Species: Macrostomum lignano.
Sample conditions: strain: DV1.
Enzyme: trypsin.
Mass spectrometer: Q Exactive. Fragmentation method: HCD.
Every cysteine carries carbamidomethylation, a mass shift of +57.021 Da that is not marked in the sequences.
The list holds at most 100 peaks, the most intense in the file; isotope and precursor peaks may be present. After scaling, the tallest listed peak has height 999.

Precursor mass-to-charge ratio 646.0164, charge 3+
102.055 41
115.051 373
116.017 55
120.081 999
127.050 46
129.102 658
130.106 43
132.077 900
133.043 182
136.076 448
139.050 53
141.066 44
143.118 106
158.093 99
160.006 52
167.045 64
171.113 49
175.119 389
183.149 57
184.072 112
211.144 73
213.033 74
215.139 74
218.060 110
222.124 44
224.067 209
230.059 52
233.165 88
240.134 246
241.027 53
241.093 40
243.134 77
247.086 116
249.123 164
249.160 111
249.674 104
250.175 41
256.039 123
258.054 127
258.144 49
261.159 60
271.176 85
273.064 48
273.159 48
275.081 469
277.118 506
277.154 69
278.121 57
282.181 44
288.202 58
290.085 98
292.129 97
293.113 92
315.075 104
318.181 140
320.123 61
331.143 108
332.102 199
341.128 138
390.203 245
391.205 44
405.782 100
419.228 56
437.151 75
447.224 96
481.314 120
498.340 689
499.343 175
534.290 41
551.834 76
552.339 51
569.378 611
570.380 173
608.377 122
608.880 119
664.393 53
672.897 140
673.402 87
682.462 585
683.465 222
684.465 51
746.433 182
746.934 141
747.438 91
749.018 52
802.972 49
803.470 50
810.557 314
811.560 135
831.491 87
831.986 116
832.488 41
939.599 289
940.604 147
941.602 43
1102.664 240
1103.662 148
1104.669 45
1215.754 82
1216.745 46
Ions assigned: [(175.119, "y1"), (288.202, "y2"), (498.340, "y4"), (249.674, "y4++"), (569.378, "y5"), (682.462, "y6"), (810.557, "y7"), (405.782, "y7++"), (939.599, "y8"), (1102.664, "y9"), (551.834, "y9++"), (1215.754, "y10"), (608.377, "y10++"), (672.897, "y11++"), (746.433, "y12++"), (802.972, "y13++"), (831.491, "y14++"), (275.081, "b2"), (332.102, "b3"), (158.093, "y1-NH3"), (271.176, "y2-NH3"), (481.314, "y4-NH3"), (258.054, "b2-NH3"), (315.075, "b3-NH3"), (247.086, "a2"), (143.118, "internal GL-CO"), (171.113, "internal GL"), (183.149, "internal PI-CO"), (211.144, "internal PI"), (215.139, "internal EL-CO"), (218.060, "internal CG"), (233.165, "internal LF-CO"), (240.134, "internal EK-H2O"), (243.134, "internal EL"), (249.123, "internal FE-CO"), (249.160, "internal LY-CO"), (258.144, "internal EK"), (261.159, "internal LF"), (277.118, "internal FE"), (277.154, "internal LY"), (282.181, "internal LAP"), (293.113, "internal YE"), (318.181, "internal GLF"), (331.143, "internal CGL"), (390.203, "internal LFE"), (447.224, "internal GLFE"), (534.290, "internal LYEK"), (102.055, "immonium E"), (120.081, "immonium F"), (133.043, "immonium C(cam)"), (136.076, "immonium Y"), (250.175, "y4++ iso1"), (278.121, "internal FE iso1"), (391.205, "internal LFE iso1"), (499.343, "y4 iso1"), (552.339, "y9++ iso1"), (570.380, "y5 iso1"), (608.880, "y10++ iso1"), (673.402, "y11++ iso1"), (683.465, "y6 iso1"), (684.465, "y6 iso2"), (746.934, "y12++ iso1"), (747.438, "y12++ iso2"), (803.470, "y13++ iso1"), (811.560, "y7 iso1"), (831.986, "y14++ iso1"), (832.488, "y14++ iso2"), (940.604, "y8 iso1"), (941.602, "y8 iso2"), (1103.662, "y9 iso1"), (1104.669, "y9 iso2")]
Ranked matches: {"NCGLFELYEKLAPIIR": "confident"}
Modified residues: only the fixed ones
Molecular formula: C89H142N22O24S
Mass error: -0.7 ppm
Intensity explained: 76%
Residues whose order the peaks leave open: N1-C2, P13-I14